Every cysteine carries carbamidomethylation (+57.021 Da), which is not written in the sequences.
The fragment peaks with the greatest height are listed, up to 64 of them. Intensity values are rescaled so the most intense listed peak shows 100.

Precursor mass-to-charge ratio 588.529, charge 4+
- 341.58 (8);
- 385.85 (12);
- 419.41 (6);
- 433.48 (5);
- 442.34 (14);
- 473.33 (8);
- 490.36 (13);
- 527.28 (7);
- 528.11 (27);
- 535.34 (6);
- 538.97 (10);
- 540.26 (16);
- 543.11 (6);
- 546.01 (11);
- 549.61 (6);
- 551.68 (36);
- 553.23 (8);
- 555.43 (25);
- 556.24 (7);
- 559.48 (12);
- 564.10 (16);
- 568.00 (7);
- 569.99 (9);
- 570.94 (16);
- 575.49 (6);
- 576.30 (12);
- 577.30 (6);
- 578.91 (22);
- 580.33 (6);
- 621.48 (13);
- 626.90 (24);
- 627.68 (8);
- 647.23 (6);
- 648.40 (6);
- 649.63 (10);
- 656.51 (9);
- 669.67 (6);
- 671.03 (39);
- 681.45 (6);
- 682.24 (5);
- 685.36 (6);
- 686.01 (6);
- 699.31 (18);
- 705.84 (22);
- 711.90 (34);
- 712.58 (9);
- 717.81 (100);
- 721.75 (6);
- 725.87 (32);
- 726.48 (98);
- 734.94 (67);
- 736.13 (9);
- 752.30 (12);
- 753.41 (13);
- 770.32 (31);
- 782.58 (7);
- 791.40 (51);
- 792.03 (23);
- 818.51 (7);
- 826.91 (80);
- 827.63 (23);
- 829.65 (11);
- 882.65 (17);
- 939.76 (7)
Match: TVANSPEALQSPHSSES[+79.9663]AFALK (0.40); or TVANSPEALQSPHSS[+79.9663]ESAFALK (0.25); or TVANSPEALQSPHS[+79.9663]SESAFALK (0.15); or TVANSPEALQS[+79.9663]PHSSESAFALK (0.15)
Observed mass: 2350.087 Da
Fragment annotation, assuming the first:
mz,ion
671.03,y(12)++
734.94,y(13)++
490.36,y(13)+++
791.40,y(14)++
528.11,y(14)+++
826.91,y(15)++
551.68,y(15)+++
717.81,y(20)+++
473.33,b(5)
699.31,b(7)
770.32,b(8)
686.01,y(13)-H3PO4++
553.23,b(6)-NH3
752.30,b(8)-H2O
564.10,precursor-H3PO4++++

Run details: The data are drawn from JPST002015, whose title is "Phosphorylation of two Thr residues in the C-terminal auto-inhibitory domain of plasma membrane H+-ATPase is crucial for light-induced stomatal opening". This one is from Arabidopsis thaliana. Experimental condition: material: guard cell protoplasts; extract: phosphopeptides (HAMMOC enrichment). The protein sample was treated with trypsin for digestion. Acquisition instrument: LTQ Orbitrap. Expect fragment mass errors of up to 0.5 m/z.